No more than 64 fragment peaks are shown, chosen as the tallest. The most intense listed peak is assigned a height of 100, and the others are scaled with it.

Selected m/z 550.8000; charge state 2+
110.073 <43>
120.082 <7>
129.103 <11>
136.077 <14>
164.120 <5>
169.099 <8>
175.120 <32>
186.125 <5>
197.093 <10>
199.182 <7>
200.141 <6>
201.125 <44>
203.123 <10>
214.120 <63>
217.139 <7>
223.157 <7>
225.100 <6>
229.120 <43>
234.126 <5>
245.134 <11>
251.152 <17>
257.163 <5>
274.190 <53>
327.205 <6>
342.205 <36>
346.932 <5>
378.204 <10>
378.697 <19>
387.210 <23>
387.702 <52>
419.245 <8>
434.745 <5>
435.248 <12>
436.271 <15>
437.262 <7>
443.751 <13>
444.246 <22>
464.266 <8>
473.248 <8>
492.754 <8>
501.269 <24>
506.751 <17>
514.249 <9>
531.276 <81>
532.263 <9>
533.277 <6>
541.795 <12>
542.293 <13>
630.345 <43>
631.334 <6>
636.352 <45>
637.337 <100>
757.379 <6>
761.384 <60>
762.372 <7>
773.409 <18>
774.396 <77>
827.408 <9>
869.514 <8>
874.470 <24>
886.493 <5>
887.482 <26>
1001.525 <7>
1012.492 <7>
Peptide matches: {"VNLHSFQ[Deamidated]VR": "99%"}
Mods: deamidation on Q7 | Elemental formula: C49H77N15O14 | Calculated mass: 1099.5774 Da | Error: +7.3 ppm | Matched intensity: 50% | Organism: Homo sapiens | Precursor neutral mass: 1099.585 Da | Order taken from the database: S5-Q7
Interpreted peaks:
ion	m/z
H immonium	110.073
F immonium	120.082
y1	175.120
a2	186.125
b2-17	197.093
b2	214.120
internal LH-28	223.157
internal HS	225.100
internal LH	251.152
y2-17	257.163
y2	274.190
b3	327.205
y6-18(2+)	378.697
y6(2+)	387.702
a4	436.271
y7(2+)	444.246
b4	464.266
y8-17(2+)	492.754
y8(2+)	501.269
y4-17	533.277
parent-18(2+)	541.795
parent-17(2+)	542.293
y5	637.337
y6	774.396
b7	827.408
y7	887.482
y8	1001.525
Looks chimeric with: DLLMVPMQR (2+), giving b2 229.120, b3 342.205, b4 473.248, y4 531.276, y5 630.345, y6 761.384, y7 874.470

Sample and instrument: The specimen is from Homo sapiens. The spectra were recorded with HCD fragmentation.